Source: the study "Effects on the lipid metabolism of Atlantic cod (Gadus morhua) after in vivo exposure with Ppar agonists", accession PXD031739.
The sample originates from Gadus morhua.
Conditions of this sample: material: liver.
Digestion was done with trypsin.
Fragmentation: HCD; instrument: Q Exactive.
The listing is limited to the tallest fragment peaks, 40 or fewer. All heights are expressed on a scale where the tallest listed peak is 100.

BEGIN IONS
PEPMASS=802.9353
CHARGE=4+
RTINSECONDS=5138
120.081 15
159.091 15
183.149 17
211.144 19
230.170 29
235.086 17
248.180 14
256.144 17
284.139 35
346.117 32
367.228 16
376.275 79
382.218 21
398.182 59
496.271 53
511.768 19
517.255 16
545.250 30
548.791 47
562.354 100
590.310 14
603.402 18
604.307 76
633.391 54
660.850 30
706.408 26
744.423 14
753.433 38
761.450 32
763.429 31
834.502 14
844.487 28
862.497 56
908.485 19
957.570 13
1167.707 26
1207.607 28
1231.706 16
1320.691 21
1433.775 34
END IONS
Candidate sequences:
1) [TMT6plex]-HEPIGVC[Carbamidomethyl]GQIIPWNFPLLM[Oxidation]QAWK[TMT6plex], secure
Chemical formula: C145[13C]8H232N34[15N]2O35S2
Precursor mass error: -0.3 ppm
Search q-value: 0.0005
Taxon: Gadus morhua
Neutral mass: 3207.712 Da
Order taken from the database: P3-I4, G8-Q9, P12-F15, P16-L18
Fragment assignments:
120.081	imm(F)
159.091	imm(W)
183.149	int PI-CO
211.144	int PI
230.170	whole tag
256.144	int PW-CO
284.139	int PW
346.117	int C[Carbamidomethyl]GQ
367.228	b1
376.275	y1
382.218	b5^2
398.182	int PWN
496.271	b2
511.768	b7^2
545.250	int PWNF
562.354	y2
604.307	b9^2
633.391	y3
660.850	b10^2
706.408	b4
744.423	y4-NH3
761.450	y4
763.429	b5
834.502	a6
844.487	b6-H2O
862.497	b6
908.485	y5
957.570	y6-CH4SO
1167.707	y8-CH4SO
1207.607	b9
1231.706	y8
1320.691	b10
1433.775	b11